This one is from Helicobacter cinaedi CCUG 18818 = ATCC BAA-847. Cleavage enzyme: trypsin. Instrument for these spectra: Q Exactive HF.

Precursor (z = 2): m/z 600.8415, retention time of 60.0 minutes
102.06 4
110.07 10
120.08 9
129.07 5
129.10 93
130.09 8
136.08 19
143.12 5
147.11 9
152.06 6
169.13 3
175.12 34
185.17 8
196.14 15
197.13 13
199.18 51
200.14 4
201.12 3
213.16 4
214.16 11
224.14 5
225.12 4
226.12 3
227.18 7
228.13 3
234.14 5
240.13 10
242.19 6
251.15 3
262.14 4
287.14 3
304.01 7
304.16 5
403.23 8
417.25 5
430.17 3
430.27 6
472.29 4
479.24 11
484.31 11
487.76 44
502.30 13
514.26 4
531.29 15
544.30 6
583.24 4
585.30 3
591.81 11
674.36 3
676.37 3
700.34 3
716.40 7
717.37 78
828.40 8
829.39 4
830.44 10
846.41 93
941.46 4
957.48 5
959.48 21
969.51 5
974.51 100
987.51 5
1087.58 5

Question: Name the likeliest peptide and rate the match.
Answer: LIKEWNIER
Confidence: confident, 99%

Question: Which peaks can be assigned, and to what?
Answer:
ion	m/z
imm E	102.06
y1	175.12
a2	199.18
internal-NI-28	200.14
b2	227.18
internal-NI	228.13
b4-17^2	234.14
internal-IK	242.19
y2-17	287.14
y2	304.16
y3	417.25
internal-EWN	430.17
y7-17^2	479.24
b4	484.31
y7^2	487.76
y4-17	514.26
y4	531.29
y8^2	544.30
y5-17	700.34
y5	717.37
y6-18	828.40
y6-17	829.39
y6	846.41
y7-17	957.48
y7	974.51
Further peaks fit a co-eluting peptide: QIENDVVLDR (2+), giving y3 403.23, y4 502.30, y7 830.44, y8 959.48